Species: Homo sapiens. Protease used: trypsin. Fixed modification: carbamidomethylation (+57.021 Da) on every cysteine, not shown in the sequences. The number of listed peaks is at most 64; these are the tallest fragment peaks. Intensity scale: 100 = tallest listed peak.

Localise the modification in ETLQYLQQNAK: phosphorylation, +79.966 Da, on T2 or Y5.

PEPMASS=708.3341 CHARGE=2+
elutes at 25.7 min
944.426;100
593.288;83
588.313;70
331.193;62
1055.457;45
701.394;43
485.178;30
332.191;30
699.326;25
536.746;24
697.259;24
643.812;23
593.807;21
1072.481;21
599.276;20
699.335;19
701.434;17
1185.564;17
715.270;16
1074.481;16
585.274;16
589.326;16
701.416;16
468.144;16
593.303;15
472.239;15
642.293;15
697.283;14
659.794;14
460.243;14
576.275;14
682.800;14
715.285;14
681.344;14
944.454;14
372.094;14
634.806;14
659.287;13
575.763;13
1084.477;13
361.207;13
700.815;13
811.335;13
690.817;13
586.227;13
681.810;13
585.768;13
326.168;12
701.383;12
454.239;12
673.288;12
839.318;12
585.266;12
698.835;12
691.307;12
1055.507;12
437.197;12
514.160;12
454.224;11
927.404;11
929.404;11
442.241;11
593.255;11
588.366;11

It sits on Y5: ETLQY[Phospho]LQQNAK. For y8^2+ at 536.746, y9^2+ at 593.288 and y7 at 944.426, Y5 gives a match and placement on T2 gives none.

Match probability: 99%
Annotation:
944.426 → y7
593.288 → y9^2+
588.313 → y5
1055.457 → y8-17
701.394 → y6
485.178 → internal LQY[Phospho]
332.191 → y3
699.326 → parent-18^2+
536.746 → y8^2+
697.259 → b5-18
643.812 → y10^2+
1072.481 → y8
1185.564 → y9
715.270 → b5
472.239 → b4
372.094 → internal QY[Phospho]
634.806 → y10-18^2+
1084.477 → b8
811.335 → b6-17
586.227 → internal TLQY[Phospho]
326.168 → b3-18
454.224 → b4-18
927.404 → y7-17
442.241 → y4-18